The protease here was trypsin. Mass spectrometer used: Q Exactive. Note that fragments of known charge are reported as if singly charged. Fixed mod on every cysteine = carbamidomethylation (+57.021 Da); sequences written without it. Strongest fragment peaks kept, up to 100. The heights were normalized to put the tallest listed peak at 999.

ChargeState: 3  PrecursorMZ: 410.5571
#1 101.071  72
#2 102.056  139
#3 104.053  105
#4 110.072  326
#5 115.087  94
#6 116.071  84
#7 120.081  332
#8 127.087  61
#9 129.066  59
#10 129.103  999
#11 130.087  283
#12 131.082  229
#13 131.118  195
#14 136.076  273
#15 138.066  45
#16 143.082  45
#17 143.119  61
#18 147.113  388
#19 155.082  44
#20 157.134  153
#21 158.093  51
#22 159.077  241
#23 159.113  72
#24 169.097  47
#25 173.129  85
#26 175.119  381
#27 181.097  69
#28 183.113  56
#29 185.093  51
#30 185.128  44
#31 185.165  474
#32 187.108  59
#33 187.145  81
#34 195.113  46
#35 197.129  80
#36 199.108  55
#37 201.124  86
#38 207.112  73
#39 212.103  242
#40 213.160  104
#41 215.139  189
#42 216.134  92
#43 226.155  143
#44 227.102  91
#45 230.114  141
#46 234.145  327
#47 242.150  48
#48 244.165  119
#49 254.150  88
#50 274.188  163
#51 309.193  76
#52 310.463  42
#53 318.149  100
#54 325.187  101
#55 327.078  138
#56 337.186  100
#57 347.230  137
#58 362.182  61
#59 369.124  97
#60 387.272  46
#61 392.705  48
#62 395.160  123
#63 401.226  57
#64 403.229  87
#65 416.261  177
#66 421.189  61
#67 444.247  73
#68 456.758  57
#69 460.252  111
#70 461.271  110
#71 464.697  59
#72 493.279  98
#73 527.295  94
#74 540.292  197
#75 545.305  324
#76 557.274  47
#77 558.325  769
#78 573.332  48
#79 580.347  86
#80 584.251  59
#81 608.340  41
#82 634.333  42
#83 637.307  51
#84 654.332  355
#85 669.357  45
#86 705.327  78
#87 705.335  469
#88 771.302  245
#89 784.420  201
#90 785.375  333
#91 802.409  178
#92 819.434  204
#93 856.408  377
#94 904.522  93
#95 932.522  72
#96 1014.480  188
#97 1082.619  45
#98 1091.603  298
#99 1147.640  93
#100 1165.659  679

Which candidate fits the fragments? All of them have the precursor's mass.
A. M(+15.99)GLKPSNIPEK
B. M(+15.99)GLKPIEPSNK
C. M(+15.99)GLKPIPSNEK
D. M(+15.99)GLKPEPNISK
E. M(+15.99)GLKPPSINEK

M(+15.99)GLKPEPNISK, labeled D.

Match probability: 99%
Fragment matches: 147.113: y1; 234.145: y2; 347.230: y3; 461.271: y4; 558.325: y5; 784.420: y7; 456.758: y8 2+; 1082.619: y10; 318.149: b3; 129.103: y1-H2O; 130.087: y1-NH3; 216.134: y2-H2O; 444.247: y4-NH3; 669.357: y6-H2O; 254.150: b3-CH4SO; 608.340: b6-CH4SO; 654.332: b6-H2O; 819.434: b8-CH4SO; 932.522: b9-CH4SO; 102.056: immonium E; 104.053: immonium M